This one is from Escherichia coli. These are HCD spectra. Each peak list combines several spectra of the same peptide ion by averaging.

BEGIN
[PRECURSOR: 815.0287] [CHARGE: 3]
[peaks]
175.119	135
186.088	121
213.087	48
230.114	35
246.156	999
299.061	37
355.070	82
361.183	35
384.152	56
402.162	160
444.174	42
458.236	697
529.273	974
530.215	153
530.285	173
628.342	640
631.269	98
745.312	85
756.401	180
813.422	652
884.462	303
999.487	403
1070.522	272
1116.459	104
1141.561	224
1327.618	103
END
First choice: ADSGAQTNN(deam)GQAN(deam)AAADAGQVAPDAR
Est. probability: 90%
Next best: ADSGAQTN(deam)NGQAN(deam)AAADAGQVAPDAR (5%)
PTMs: deamidation on N9 and deamidation on N13
Marked peaks, taking the likeliest candidate:
246.156 → y2
529.273 → y5
458.236 → y4
813.422 → y8
628.342 → y6
999.487 → y10
884.462 → y9
1070.522 → y11
1141.561 → y12
756.401 → y7
530.285 → y5 isotope
402.162 → b5
530.215 → b6
175.119 → y1
186.088 → int(GQ)
1116.459 → b12
1327.618 → y14
631.269 → b7
745.312 → b8
384.152 → b5-H2O
213.087 → int(PD)
361.183 → y3
230.114 → int(QT)